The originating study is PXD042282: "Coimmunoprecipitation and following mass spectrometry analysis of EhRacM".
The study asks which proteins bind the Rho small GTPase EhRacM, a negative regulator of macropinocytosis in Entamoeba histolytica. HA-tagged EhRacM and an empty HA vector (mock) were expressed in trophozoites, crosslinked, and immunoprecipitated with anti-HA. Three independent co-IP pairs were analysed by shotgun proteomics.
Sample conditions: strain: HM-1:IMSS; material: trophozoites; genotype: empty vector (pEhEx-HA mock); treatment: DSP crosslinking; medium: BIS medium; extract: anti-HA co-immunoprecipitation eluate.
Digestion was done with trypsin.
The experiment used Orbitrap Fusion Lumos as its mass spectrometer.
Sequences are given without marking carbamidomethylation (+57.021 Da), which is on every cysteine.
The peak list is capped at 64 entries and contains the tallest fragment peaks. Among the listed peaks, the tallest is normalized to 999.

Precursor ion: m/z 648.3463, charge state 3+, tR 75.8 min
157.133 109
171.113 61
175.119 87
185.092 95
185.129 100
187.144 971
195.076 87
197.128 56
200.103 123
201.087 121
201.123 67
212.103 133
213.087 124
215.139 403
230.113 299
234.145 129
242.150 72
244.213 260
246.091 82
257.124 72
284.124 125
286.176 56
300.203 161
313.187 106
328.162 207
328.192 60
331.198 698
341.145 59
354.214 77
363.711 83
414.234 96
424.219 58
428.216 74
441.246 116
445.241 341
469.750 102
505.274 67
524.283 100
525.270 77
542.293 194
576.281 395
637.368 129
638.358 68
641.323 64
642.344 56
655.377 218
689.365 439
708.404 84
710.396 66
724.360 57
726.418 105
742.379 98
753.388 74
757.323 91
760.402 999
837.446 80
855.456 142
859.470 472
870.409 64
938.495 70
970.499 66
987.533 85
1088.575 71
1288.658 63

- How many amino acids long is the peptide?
  The peptide has 18 residues.

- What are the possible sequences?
  TIAQQIAETQVALMNPSK (0.99)

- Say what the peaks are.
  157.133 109 int IA-CO
171.113 61 int VA
175.119 87 n/a
185.092 95 int PS
185.129 100 int IA
187.144 971 a2
195.076 87 n/a
197.128 56 b2-H2O
200.103 123 int AQ
201.087 121 int AE
201.123 67 n/a
212.103 133 int NP
213.087 124 n/a
215.139 403 b2
230.113 299 int TQ
234.145 129 y2
242.150 72 int QI
244.213 260 n/a
246.091 82 int MN
257.124 72 int QQ
284.124 125 n/a
286.176 56 b3
300.203 161 n/a
313.187 106 y3-H2O
328.162 207 int AQQ
328.192 60 n/a
331.198 698 y3
341.145 59 n/a
354.214 77 n/a
363.711 83 n/a
414.234 96 b4
424.219 58 n/a
428.216 74 y4-NH3
441.246 116 int IAQQ
445.241 341 y4
469.750 102 n/a
505.274 67 n/a
524.283 100 b5-H2O
525.270 77 b5-NH3
542.293 194 b5
576.281 395 y5
637.368 129 b6-H2O
638.358 68 n/a
641.323 64 n/a
642.344 56 parent-H2O+++
655.377 218 b6
689.365 439 y6
708.404 84 b7-H2O
710.396 66 n/a
724.360 57 n/a
726.418 105 b7
742.379 98 n/a
753.388 74 n/a
757.323 91 n/a
760.402 999 y7
837.446 80 b8-H2O
855.456 142 b8
859.470 472 y8
870.409 64 n/a
938.495 70 b9-H2O
970.499 66 y9-NH3
987.533 85 y9
1088.575 71 y10
1288.658 63 y12

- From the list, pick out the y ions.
  y2, y3, y4, y5, y6, y7, y8, y9, y10 and y12.

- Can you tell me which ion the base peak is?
  Peak at m/z 760.402, assigned y7: the last 7 residues (ALMNPSK), charge 1+.

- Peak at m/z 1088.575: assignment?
  The peak at m/z 1088.575 comes from y10, that is, the last 10 residues (TQVALMNPSK), charge 1+.

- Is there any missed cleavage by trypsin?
  Missed sites: 0.